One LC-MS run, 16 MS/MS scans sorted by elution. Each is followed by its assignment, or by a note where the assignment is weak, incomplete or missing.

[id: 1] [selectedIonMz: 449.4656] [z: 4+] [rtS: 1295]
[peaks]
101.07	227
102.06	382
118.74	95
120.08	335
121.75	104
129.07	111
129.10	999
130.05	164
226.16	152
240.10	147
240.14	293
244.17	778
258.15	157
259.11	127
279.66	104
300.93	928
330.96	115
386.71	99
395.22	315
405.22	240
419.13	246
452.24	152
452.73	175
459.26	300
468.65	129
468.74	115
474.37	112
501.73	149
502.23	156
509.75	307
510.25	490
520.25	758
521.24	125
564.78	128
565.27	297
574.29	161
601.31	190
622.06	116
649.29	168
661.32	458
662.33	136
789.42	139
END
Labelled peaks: 129.10 is y1-H2O; 244.17 is y2; 520.25 is b4; 661.32 is y6; 102.06 is immonium E; 120.08 is immonium F; 395.22 is y7++; 509.75 is y9++; 459.26 is y4; 565.27 is y10-NH3++; 240.14 is b2-H2O; 405.22 is b3; 101.07 is immonium Q; 452.73 is y8++; 649.29 is b5; 574.29 is y5; 258.15 is b2; 502.23 is b4-H2O; 226.16 is y2-H2O; 789.42 is y7; 564.78 is y10-H2O++
Peptide call: KEFDEQNN[+0.9840]KSDSQPK - weak, 50% or KEFDEQN[+0.9840]NKSDSQPK - weak, 40%
Species: Carnobacterium divergens

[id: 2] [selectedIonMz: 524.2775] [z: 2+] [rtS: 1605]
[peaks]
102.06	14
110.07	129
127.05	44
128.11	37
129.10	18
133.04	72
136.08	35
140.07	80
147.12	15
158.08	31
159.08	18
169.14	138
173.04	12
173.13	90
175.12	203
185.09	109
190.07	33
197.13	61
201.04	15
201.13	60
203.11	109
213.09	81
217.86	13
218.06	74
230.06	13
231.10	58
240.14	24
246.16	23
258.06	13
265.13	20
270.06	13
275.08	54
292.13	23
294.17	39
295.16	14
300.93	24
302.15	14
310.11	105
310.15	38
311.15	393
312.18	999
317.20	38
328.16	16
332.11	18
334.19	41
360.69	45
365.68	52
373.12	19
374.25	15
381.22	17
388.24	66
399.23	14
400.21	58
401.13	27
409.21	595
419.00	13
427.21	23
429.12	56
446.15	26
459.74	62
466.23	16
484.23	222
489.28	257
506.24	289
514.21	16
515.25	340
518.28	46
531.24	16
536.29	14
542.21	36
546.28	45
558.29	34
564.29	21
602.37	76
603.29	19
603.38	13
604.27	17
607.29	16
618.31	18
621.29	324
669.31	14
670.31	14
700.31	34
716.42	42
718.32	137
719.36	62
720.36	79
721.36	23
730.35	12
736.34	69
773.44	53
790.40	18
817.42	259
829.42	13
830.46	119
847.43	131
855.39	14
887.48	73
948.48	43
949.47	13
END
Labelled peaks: 847.43 is y8; 173.13 is a2; 201.13 is b2; 948.48 is y9; 240.14 is b3-H2O; 790.40 is y7; 129.10 is y1-H2O; 618.31 is y5; 466.23 is y9-NH3++; 147.12 is y1; 374.25 is y3; 102.06 is immonium E; 829.42 is y8-H2O
Peptide call: VTGATEN[+0.9840]NLK - strong, 85%
Chemical formula: C43H74N12O18
Precursor error: +15.3 ppm
Backbone bonds with an ion: 6 of 9

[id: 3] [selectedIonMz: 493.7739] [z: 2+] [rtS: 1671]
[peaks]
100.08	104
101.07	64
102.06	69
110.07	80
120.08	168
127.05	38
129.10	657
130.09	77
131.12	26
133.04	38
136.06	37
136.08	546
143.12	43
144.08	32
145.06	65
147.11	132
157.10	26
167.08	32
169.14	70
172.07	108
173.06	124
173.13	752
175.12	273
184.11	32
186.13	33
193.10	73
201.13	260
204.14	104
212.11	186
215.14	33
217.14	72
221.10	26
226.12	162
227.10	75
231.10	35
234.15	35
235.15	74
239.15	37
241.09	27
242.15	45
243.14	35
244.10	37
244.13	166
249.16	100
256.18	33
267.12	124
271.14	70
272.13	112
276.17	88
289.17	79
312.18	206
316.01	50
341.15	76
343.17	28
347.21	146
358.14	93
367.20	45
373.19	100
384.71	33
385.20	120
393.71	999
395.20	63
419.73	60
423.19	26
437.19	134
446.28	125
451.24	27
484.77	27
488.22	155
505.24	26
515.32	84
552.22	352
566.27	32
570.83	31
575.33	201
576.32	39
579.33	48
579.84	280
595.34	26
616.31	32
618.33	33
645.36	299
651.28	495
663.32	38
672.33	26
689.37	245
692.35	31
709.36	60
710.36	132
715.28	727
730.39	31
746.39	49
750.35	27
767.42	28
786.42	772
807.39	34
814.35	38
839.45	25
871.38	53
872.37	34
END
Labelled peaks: 393.71 is y7++; 786.42 is y7; 173.13 is a2; 175.12 is y1; 201.13 is b2; 689.37 is y6; 575.33 is y5; 347.21 is y3; 446.28 is y4; 385.20 is y7-NH3++; 276.17 is y2; 341.15 is internal PNE; 102.06 is immonium E; 395.20 is b4-NH3; 384.71 is y7-H2O++; 343.17 is internal NEV; 484.77 is parent-H2O++
Peptide call: TVPNEVATR - very strong, 99%
Chemical formula: C41H71N13O15
Precursor error: +14.2 ppm
Backbone bonds with an ion: 7 of 8
Species: Carnobacterium divergens

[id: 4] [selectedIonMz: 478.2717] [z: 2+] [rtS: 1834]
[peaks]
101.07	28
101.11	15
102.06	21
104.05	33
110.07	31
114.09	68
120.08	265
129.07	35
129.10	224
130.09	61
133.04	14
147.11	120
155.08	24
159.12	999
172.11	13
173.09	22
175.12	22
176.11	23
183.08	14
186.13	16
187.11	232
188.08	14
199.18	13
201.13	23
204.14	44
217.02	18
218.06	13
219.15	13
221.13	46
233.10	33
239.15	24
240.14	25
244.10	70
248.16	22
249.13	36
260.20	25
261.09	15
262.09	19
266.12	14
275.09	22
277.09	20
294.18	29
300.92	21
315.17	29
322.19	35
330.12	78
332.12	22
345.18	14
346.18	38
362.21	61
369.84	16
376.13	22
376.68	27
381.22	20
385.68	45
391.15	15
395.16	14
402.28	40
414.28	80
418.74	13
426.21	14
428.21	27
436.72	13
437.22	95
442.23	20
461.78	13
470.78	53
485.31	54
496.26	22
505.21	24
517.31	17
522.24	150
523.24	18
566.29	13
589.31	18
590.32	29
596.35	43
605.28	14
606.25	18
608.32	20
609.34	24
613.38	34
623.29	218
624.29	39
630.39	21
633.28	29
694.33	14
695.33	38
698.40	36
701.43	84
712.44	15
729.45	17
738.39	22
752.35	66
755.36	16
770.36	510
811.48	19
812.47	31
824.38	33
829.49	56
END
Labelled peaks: 187.11 is y2-NH3; 129.10 is y1-H2O; 147.11 is y1; 414.28 is y4; 244.10 is b3; 130.09 is y1-NH3; 485.31 is y5; 204.14 is y2; 596.35 is y6-NH3; 129.07 is b2; 613.38 is y6; 101.07 is a2; 186.13 is y2-H2O; 101.11 is immonium K; 712.44 is y7
Peptide call: AGN[+0.9840]VQAPIGK - very strong, 99%
Chemical formula: C41H70N12O14
Precursor error: +16.1 ppm
Backbone bonds with an ion: 7 of 9

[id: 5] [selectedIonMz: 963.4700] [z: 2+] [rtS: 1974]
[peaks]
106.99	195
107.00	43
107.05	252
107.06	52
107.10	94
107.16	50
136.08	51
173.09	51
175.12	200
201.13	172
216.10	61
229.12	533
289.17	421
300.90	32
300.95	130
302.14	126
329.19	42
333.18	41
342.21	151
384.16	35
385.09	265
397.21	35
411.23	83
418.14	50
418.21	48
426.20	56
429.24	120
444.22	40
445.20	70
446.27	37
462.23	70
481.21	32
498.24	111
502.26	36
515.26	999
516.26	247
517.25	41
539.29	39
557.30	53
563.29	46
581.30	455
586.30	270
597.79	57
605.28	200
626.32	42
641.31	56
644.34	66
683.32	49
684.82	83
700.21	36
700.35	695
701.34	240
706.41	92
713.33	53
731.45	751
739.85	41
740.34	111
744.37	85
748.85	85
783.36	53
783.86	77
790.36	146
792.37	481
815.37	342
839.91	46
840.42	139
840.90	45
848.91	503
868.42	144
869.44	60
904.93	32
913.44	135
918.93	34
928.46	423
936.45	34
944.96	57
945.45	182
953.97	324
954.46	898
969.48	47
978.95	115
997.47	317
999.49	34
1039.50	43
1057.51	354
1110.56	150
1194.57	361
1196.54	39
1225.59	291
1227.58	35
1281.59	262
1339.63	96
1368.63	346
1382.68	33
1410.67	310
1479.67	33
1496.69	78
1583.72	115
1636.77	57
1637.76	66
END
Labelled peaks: 515.26 is y4; 954.46 is parent-NH3++; 700.35 is y6; 229.12 is b2; 848.91 is y15++; 792.37 is y14++; 928.46 is y8; 289.17 is y2; 1194.57 is y10; 1057.51 is y9; 1368.63 is y12; 815.37 is y7; 953.97 is parent-H2O++; 997.47 is b9; 1410.67 is b13; 1225.59 is b11; 586.30 is y5; 1281.59 is y11; 175.12 is y1; 201.13 is a2; 342.21 is b3; 1110.56 is b10; 868.42 is b8; 913.44 is y16++; 429.24 is b4; 1583.72 is y14; 498.24 is y4-NH3; 740.34 is y13-NH3++; 1339.63 is b12; 748.85 is y13++; 684.82 is y12++; 411.23 is b4-H2O; 1496.69 is y13; 783.86 is y14-NH3++; 1637.76 is b15 isotope; 644.34 is b6; 216.10 is internal SQ; 597.79 is y10++; 1636.77 is b15; 641.31 is y11++; 426.20 is b8-NH3++; 783.36 is y14-H2O++; 557.30 is b5; 683.32 is y6-NH3; 418.21 is y3; 969.48 is a9; 839.91 is y15-H2O++; 1039.50 is y9-H2O; 626.32 is b6-H2O; 329.19 is internal ISQ; 739.85 is y13-H2O++; 539.29 is b5-H2O; 1382.68 is a13; 1479.67 is y13-NH3
Peptide call: VEISQSSHELDNAPENR via the M+1 peak - very strong, 99%
Chemical formula: C78H125N25O32
Backbone bonds with an ion: 16 of 16
Species: Carnobacterium divergens

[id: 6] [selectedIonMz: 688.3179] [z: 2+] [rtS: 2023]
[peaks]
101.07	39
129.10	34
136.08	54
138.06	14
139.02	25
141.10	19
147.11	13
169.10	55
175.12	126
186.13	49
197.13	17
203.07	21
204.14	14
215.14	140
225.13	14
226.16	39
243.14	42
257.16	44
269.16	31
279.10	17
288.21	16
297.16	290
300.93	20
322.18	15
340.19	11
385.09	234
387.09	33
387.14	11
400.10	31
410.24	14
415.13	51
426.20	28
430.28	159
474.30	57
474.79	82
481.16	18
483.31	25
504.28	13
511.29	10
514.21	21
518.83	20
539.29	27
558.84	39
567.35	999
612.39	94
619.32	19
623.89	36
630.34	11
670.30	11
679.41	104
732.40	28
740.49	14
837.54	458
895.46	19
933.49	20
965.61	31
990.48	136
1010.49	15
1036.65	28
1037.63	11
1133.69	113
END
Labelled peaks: 136.08 is immonium Y; 186.13 is y2-H2O; 129.10 is y1-H2O; 732.40 is y6; 203.07 is b2; 619.32 is y5; 895.46 is y7; 481.16 is b4; 1010.49 is y8; 204.14 is y2; 147.11 is y1; 504.28 is y4
Peptide call: SDYDYLDK[+57.0215]DGK - very weak, 35% or SDYDYLDKD[+57.0215]GK - very weak, 5%

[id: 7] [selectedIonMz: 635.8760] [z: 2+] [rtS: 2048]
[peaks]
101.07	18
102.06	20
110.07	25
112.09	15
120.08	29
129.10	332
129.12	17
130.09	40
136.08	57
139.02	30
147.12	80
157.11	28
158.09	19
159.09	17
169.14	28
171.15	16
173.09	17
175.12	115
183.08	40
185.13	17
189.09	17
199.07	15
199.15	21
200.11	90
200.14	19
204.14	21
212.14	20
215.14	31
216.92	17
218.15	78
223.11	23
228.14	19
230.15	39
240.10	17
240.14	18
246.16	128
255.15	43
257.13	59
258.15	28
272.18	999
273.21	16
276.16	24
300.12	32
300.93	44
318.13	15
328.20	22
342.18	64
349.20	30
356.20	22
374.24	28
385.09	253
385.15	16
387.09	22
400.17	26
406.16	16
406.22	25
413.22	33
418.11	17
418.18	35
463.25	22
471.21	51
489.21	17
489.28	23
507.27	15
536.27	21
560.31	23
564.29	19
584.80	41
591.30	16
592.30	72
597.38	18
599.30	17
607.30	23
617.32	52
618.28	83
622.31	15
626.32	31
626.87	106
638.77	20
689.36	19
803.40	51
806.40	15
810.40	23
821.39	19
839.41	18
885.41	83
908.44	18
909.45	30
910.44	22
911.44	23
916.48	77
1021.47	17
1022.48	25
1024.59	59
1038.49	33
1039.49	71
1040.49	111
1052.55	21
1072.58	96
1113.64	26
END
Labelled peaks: 246.16 is y2; 175.12 is y1; 626.87 is parent-NH3++; 1024.59 is b9; 157.11 is y1-H2O; 1113.64 is y10; 102.06 is immonium E; 158.09 is y1-NH3; 101.07 is immonium Q; 597.38 is b5; 129.12 is a1; 112.09 is immonium R-NH3
Peptide call: RIVVEQGIEAR via the M+1 peak - very weak, 35%

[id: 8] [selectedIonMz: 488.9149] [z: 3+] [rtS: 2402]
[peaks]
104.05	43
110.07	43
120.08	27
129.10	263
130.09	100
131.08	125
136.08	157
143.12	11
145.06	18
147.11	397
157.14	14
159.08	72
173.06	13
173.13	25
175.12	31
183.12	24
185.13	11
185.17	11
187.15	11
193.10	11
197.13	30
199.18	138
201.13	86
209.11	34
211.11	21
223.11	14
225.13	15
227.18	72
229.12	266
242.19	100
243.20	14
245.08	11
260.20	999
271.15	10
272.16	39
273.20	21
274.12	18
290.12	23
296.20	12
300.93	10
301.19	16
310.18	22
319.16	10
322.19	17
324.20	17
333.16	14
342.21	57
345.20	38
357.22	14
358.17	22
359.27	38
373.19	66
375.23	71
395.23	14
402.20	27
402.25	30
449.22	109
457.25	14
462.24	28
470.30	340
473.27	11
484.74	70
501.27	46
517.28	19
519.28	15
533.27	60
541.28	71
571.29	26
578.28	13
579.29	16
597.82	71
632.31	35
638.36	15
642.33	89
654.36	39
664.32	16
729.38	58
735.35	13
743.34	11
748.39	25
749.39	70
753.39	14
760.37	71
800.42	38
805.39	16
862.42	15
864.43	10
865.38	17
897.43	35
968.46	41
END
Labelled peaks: 147.11 is y1; 129.10 is y1-H2O; 131.08 is y2++; 130.09 is y1-NH3; 533.27 is y5; 729.38 is b6; 501.27 is b4; 104.05 is immonium M; 800.42 is b7; 462.24 is y4; 402.20 is b3; 274.12 is internal AMA; 664.32 is y6; 223.11 is y4-NH3++; 735.35 is y7; 473.27 is a4
Peptide call: RNMVLDAMASNNK via the M+1 peak - very strong, 99%
Chemical formula: C58H102N20O20S2
Backbone bonds with an ion: 8 of 12
Species: Carnobacterium divergens

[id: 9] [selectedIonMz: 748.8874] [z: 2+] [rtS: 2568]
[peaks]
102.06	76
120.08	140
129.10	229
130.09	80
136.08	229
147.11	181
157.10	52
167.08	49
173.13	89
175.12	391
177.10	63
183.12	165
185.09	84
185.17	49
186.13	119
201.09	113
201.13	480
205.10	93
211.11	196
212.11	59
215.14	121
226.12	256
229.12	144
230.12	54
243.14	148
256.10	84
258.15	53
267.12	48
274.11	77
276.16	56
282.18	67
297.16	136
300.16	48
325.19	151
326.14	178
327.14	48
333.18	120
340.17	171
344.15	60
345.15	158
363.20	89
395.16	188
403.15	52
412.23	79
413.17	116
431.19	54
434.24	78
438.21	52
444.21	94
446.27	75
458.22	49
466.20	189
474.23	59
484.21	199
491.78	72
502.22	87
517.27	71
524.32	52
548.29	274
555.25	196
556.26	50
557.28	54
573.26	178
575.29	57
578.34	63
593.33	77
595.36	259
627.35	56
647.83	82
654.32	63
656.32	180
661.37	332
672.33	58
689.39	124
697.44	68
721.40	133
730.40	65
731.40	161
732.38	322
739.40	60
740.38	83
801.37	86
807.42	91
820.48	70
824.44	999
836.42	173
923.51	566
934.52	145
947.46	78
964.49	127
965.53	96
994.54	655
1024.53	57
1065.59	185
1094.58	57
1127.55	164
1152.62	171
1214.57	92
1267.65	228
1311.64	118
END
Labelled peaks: 824.44 is y7; 994.54 is y9; 923.51 is y8; 201.13 is a2; 175.12 is y1; 661.37 is y6; 548.29 is y5; 136.08 is immonium Y; 1267.65 is y12; 484.21 is b5-H2O; 211.11 is b2-H2O; 555.25 is b6-H2O; 1065.59 is y10; 326.14 is b3-H2O; 573.26 is b6; 1152.62 is y11; 345.15 is internal DSAA; 229.12 is b2; 413.17 is b4-H2O; 363.20 is y3; 502.22 is b5; 256.10 is internal DSA-H2O; 434.24 is y4; 274.11 is internal DSA; 102.06 is a1; 654.32 is b7-H2O; 344.15 is b3; 212.11 is internal SAA-H2O; 672.33 is b7; 431.19 is b4; 230.12 is internal SAA
Peptide call: EVDSAAVYINASTR via the M+1 peak - very strong, 99%
Chemical formula: C63H102N18O24
Backbone bonds with an ion: 11 of 13
Species: Carnobacterium divergens

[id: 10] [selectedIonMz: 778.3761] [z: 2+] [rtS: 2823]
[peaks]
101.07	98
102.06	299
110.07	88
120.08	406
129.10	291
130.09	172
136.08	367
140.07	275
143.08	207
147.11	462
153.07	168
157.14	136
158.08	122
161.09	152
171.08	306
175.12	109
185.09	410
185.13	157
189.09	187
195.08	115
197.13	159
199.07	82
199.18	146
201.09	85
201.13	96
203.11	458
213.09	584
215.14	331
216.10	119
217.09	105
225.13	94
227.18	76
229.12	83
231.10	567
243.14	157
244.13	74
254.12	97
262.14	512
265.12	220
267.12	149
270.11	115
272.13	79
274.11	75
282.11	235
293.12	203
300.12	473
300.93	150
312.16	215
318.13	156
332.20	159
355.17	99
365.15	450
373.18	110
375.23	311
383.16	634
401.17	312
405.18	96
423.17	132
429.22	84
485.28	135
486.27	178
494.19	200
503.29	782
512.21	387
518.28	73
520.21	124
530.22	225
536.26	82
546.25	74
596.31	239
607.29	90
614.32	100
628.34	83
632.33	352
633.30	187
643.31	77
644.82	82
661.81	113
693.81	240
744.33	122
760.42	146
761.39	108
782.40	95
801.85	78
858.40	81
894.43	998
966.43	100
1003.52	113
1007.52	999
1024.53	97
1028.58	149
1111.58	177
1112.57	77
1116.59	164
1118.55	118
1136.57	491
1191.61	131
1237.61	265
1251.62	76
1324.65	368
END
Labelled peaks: 1007.52 is y8; 894.43 is y7; 503.29 is y4; 213.09 is b2-H2O; 231.10 is b2; 262.14 is y2; 1136.57 is y9; 300.12 is b3-H2O; 147.11 is y1; 203.11 is a2; 120.08 is immonium F; 1324.65 is y11; 632.33 is y5; 215.14 is internal EL-CO; 401.17 is b4-H2O; 375.23 is y3; 171.08 is internal TS-H2O; 102.06 is a1; 129.10 is y1-H2O; 1237.61 is y10; 530.22 is b5-H2O; 189.09 is internal TS; 486.27 is y4-NH3; 130.09 is y1-NH3; 243.14 is internal EL; 318.13 is b3; 161.09 is internal TS-CO; 485.28 is y4-H2O; 520.21 is internal DFEQ; 1118.55 is y9-H2O; 761.39 is y6-H2O; 614.32 is y5-H2O; 101.07 is immonium Q; 405.18 is internal FEQ; 201.13 is internal LD-CO; 225.13 is internal EL-H2O; 229.12 is internal LD; 643.31 is b6-H2O; 244.13 is y2-H2O
Peptide call: ETSTELDFEQIDK via the M+1 peak - very strong, 99%
Chemical formula: C66H103N15O28
Backbone bonds with an ion: 10 of 12
Species: Carnobacterium divergens

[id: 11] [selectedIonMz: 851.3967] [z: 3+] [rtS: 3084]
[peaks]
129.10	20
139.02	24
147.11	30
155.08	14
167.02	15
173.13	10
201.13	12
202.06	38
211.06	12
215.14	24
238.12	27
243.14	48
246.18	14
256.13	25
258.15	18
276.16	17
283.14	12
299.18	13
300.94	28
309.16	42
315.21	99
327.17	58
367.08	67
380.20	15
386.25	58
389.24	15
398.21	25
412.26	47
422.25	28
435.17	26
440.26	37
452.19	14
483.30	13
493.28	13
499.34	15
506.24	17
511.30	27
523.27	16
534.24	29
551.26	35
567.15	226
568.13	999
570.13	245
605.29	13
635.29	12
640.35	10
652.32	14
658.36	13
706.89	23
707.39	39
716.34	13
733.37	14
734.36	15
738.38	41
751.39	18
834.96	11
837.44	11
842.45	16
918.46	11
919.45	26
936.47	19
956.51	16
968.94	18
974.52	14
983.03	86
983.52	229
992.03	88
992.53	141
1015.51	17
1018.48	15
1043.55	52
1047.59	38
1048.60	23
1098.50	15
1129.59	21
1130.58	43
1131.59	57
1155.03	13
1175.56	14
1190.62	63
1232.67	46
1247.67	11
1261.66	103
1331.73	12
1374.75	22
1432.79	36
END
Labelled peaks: 243.14 is b2; 215.14 is a2; 968.94 is y16++; 1015.51 is y9; 1098.50 is y18++; 1018.48 is y17++; 1175.56 is y10; 605.29 is y5; 1155.03 is y19++; 918.46 is y8
Peptide call: IEIC[+57.0215]VSLTC[+57.0215]HYC[+57.0215]PDVVAAC[+57.0215]QR via the M+1 peak - strong, 85%
Chemical formula: C106H171N31O34S4
Backbone bonds with an ion: 8 of 20

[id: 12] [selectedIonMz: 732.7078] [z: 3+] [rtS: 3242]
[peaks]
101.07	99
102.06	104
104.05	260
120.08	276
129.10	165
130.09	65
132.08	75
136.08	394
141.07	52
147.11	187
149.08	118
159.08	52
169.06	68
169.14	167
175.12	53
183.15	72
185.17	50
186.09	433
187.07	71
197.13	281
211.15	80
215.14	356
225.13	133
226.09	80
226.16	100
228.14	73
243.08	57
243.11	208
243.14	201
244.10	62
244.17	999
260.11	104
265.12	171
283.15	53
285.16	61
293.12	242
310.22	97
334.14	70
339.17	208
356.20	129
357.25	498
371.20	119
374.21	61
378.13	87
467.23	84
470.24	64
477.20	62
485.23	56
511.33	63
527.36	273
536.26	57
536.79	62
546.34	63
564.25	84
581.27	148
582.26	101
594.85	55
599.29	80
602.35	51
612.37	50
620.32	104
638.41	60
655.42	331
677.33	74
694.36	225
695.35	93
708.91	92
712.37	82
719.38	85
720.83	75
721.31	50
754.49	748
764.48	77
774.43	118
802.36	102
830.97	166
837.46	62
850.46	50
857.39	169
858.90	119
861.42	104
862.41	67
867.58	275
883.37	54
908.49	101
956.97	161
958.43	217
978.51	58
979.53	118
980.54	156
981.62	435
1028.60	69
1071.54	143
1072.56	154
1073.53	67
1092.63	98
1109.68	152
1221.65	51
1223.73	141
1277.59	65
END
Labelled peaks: 136.08 is immonium Y; 120.08 is immonium F; 104.05 is immonium M; 147.11 is y1; 129.10 is y1-H2O; 102.06 is immonium E; 620.32 is y5; 719.38 is y6; 187.07 is b2; 334.14 is b3; 1028.60 is y9; 169.06 is b2-H2O; 130.09 is y1-NH3; 159.08 is a2; 850.46 is y15++
Peptide call: GEFYLN[+0.9840]GEKEPVLVVENMK - weak, 60%

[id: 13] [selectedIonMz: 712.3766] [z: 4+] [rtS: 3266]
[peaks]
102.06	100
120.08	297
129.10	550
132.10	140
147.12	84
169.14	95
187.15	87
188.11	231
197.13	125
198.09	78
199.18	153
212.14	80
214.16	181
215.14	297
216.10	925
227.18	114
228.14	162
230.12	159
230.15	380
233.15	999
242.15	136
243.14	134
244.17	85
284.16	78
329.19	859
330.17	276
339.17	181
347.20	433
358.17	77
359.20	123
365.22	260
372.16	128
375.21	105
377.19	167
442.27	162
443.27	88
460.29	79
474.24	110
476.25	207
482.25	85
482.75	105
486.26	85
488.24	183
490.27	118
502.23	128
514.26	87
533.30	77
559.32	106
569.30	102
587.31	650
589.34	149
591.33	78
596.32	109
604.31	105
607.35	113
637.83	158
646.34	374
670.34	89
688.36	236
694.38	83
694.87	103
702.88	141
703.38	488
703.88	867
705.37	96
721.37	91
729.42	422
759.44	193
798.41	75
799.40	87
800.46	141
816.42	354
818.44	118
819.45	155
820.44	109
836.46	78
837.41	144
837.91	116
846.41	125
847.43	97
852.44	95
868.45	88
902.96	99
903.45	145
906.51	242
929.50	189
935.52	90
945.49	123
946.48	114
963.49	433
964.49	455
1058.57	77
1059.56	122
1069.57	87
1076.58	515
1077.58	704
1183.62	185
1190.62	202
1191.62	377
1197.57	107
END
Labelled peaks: 129.10 is y1-H2O; 729.42 is y7; 120.08 is immonium F; 365.22 is y7++; 929.50 is y9; 903.45 is b15++ isotope; 800.46 is y8; 846.41 is b14++; 837.91 is b14-NH3++; 102.06 is immonium E; 902.96 is b15++; 147.12 is y1; 533.30 is y5
Peptide call: KVWEDIQKDFEN[+0.9840]GTIIEAPVTDAVK - strong, 85%
Chemical formula: C128H200N30O43
Precursor error: +13.6 ppm
Backbone bonds with an ion: 7 of 24

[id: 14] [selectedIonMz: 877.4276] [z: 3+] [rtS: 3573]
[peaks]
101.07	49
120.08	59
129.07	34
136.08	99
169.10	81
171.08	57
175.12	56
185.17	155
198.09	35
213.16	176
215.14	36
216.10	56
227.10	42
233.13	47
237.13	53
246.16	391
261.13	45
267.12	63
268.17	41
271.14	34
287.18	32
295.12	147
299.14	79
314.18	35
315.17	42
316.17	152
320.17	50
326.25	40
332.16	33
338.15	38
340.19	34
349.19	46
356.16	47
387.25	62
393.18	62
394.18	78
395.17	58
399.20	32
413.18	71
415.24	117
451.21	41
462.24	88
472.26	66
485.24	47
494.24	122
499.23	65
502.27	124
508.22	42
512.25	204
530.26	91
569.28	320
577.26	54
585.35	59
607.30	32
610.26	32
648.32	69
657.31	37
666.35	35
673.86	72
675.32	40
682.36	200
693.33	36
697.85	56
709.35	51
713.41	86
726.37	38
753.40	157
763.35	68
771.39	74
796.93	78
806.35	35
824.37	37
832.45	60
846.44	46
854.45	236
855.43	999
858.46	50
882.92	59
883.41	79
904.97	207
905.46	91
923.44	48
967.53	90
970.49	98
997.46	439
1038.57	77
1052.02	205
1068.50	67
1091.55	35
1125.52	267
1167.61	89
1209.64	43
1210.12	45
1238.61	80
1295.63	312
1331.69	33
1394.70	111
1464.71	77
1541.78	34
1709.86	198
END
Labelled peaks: 855.43 is y16++; 997.46 is y8; 246.16 is y2; 1295.63 is y12; 1125.52 is y10; 904.97 is y17++; 512.25 is b7; 1709.86 is y16; 316.17 is internal PAF; 494.24 is b7-H2O; 415.24 is internal VPAF; 1394.70 is y13; 136.08 is immonium Y; 462.24 is y4; 169.10 is internal PA; 1238.61 is y11; 299.14 is b4; 771.39 is y14++; 413.18 is b6; 648.32 is y12++; 763.35 is y6; 1068.50 is y9; 472.26 is internal PAFVG; 499.23 is y8++; 585.35 is internal PAFVGL; 120.08 is immonium F; 395.17 is b6-H2O; 171.08 is internal ST[-18.0106]; 697.85 is y13++; 175.12 is y1; 216.10 is b3; 577.26 is y5; 320.17 is internal GVY; 101.07 is a2; 356.16 is b5; 268.17 is internal VPA; 675.32 is b8; 338.15 is b5-H2O; 657.31 is b8-H2O; 198.09 is b3-H2O; 1541.78 is y14; 129.07 is b2; 271.14 is a4
Peptide call: AGST[-18.0106]GGVYM[+15.9949]VPAFVGLGAPHWDTDAR - moderate, 80%

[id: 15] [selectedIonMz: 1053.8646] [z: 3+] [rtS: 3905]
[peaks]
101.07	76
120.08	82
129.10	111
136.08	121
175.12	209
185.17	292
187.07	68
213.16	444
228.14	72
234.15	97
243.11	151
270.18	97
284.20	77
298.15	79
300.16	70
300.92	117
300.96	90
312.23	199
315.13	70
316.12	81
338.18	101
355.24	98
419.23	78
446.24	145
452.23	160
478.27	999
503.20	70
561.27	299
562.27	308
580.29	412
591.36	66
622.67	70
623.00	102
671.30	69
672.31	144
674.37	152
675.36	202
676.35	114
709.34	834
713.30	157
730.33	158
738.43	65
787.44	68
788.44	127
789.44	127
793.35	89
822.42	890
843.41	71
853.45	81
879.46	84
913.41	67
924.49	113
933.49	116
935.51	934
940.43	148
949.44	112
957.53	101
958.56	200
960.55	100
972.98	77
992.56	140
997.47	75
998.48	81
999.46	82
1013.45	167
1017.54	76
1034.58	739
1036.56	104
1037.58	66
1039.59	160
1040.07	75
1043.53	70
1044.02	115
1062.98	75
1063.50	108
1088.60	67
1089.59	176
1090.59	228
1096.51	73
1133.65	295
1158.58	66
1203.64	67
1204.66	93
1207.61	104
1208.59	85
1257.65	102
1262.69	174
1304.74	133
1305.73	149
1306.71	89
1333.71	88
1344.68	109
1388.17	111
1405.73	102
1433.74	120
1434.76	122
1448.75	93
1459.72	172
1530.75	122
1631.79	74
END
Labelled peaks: 935.51 is y7; 822.42 is y6; 709.34 is y5; 1034.58 is y8; 580.29 is y4; 1133.65 is y9; 175.12 is y1; 312.23 is internal VVL; 1262.69 is y10; 1013.45 is b18++; 452.23 is y3; 730.33 is b7; 713.30 is b7-NH3; 243.11 is b3; 940.43 is b9-NH3; 136.08 is immonium Y; 338.18 is y2; 1448.75 is y12; 1333.71 is y11; 120.08 is immonium F; 316.12 is internal DAE; 1017.54 is y8-NH3; 101.07 is a2; 1062.98 is b19++; 843.41 is b8; 300.16 is internal AEV; 503.20 is b5; 913.41 is b16++; 1158.58 is y19++
Peptide call: GANMENILNFEKDYADAEVVLLEQNYR via the M+1 peak - very strong, 99%
Chemical formula: C138H212N36O47S
Backbone bonds with an ion: 16 of 26
Species: Carnobacterium divergens

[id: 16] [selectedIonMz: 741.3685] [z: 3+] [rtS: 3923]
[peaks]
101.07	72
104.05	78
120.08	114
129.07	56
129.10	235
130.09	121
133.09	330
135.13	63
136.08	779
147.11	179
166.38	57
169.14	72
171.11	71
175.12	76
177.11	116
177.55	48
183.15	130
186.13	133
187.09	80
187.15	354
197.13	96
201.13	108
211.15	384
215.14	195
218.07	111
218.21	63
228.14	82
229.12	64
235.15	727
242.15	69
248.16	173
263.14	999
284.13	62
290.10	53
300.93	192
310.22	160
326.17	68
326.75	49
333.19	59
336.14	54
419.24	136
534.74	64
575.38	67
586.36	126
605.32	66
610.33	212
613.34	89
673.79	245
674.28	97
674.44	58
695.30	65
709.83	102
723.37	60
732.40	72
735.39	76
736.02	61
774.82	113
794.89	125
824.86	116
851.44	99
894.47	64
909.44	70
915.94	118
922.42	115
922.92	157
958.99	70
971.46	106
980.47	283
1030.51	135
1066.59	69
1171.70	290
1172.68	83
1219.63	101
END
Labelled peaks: 263.14 is b2; 136.08 is immonium Y; 235.15 is a2; 980.47 is y17++; 129.10 is y1-H2O; 147.11 is y1; 248.16 is y2; 1030.51 is b9; 794.89 is y14++; 130.09 is y1-NH3; 915.94 is y16++; 971.46 is y17-H2O++; 709.83 is y12++; 851.44 is y15++; 104.05 is immonium M; 575.38 is y5; 674.44 is y6
Peptide call: YVEELGLPEYDAMVLTLTK plus a calcium ion in place of two protons (+37.947 Da), site not determined - strong, 90%
Species: Carnobacterium divergens

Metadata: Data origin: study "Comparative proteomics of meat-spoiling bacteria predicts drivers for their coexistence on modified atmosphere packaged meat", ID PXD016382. The sample: material: bacterial cells; medium: meat simulation medium; time: exponential growth phase. Proteolysis: trypsin. The peptide ions were fragmented by HCD; the mass spectrometer was Q Exactive HF-X.